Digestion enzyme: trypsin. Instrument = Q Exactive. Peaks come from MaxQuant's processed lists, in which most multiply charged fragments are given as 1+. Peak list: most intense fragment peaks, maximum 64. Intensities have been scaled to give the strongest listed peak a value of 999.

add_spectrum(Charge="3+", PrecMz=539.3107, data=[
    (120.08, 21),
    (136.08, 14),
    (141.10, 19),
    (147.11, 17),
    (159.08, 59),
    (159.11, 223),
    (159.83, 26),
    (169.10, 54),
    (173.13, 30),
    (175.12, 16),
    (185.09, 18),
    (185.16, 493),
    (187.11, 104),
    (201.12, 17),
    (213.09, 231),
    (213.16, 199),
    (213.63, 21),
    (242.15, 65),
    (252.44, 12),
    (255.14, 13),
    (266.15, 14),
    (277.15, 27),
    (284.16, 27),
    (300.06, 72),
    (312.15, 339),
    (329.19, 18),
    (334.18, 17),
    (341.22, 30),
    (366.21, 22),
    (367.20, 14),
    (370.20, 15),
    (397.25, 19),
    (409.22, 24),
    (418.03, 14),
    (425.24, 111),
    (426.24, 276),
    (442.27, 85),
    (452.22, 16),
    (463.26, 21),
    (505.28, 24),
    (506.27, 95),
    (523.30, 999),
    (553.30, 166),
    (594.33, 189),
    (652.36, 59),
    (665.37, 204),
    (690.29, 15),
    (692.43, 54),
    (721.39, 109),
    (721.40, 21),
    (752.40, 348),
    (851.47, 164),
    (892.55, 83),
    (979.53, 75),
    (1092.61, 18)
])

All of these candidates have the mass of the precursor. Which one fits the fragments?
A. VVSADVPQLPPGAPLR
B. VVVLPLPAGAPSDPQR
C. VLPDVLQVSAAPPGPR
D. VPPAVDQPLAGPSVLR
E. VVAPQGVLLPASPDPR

Pick C, VLPDVLQVSAAPPGPR. Matches among the b and y ions: 1 for A, 1 for B, 13 for C, 1 for D and 1 for E.

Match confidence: firm
Fragment matches:
mz,ion
141.10,AP-28 internal
159.08,SA internal
159.11,VS-28 internal
169.10,AP internal
175.12,y1
185.09,PD-28 internal
185.16,a2
187.11,VS internal
213.09,PD internal
213.16,b2
213.63,y4(2+)
242.15,LQ internal
255.14,y2-17
266.15,APP internal
312.15,PDV internal
329.19,y3
341.22,VLQ internal
397.25,a4
409.22,y4-17
425.24,b4
426.24,y4
506.27,y5-17
523.30,y5
553.30,PDVLQ internal
594.33,y6
652.36,PDVLQV internal
665.37,y7
752.40,y8
851.47,y9
979.53,y10
1092.61,y11